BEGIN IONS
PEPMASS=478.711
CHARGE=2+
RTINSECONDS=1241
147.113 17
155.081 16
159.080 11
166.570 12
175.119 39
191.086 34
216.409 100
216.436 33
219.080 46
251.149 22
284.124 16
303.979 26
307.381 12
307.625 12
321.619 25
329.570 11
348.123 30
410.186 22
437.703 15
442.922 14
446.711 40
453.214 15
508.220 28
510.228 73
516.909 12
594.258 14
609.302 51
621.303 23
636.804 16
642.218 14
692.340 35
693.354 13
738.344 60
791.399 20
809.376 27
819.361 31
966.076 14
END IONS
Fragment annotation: 175.12 (y1 +R); 453.21 (y3 +YD); 510.23 (y4 +G); 609.30 (y5 +V); 738.34 (y6 +E); 809.38 (y7 +A); 219.08 (b2 +M(+15.99)A); 348.12 (b3 +E); 155.08 (b2-CH4SO); 284.12 (b3-CH4SO); 191.09 (a2); 446.71 (precursor-CH4SO 2+)
Putative IDs:
1) M(+15.99)AEVGYDR, probability 0.99
Chemical formula: C39H61N11O15S; Theoretical neutral mass: 955.4069 Da; Matched intensity: 45%; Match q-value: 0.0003; Protein match: cGMP-dependent 3',5'-cyclic phosphodiesterase (PDE2A, P14099); Protein positions: 763-770; Neutral mass: 955.407 Da

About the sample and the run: The sample was prepared from Bos taurus. The sample: material: hypothalamic arcuate nucleus. enzyme=trypsin. Instrument: Q Exactive HF, HCD.